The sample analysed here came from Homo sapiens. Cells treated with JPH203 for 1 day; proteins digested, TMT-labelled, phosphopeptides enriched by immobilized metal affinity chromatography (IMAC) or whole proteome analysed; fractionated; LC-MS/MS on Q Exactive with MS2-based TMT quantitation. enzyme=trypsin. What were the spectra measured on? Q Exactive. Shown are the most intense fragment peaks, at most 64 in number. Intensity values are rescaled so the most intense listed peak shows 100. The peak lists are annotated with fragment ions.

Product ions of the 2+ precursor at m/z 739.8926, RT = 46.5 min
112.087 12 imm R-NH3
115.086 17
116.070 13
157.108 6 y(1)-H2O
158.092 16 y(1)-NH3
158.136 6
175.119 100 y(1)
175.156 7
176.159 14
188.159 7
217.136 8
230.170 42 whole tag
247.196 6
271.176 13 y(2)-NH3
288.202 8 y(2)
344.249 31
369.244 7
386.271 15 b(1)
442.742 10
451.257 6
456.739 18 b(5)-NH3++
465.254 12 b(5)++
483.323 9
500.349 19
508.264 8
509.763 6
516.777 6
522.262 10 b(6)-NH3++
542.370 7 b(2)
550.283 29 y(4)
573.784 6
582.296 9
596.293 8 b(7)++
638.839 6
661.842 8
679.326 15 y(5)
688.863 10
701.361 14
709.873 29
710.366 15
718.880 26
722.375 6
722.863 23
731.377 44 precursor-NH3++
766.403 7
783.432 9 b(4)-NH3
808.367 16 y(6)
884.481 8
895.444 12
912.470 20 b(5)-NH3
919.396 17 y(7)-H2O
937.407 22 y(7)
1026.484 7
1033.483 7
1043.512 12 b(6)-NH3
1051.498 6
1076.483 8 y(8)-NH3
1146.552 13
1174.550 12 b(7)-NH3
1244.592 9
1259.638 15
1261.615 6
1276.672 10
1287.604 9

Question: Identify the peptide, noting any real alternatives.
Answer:
#1 (+229.16)-RREEEMMIR | 99%

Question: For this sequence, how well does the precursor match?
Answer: The calculated m/z is 739.8921, so the error is +0.7 ppm.

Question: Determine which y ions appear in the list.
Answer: y1, y2, y4, y5, y6 and y7.

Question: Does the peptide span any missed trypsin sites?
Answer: Yes, 2; the enzyme did not cut after R1 and R2.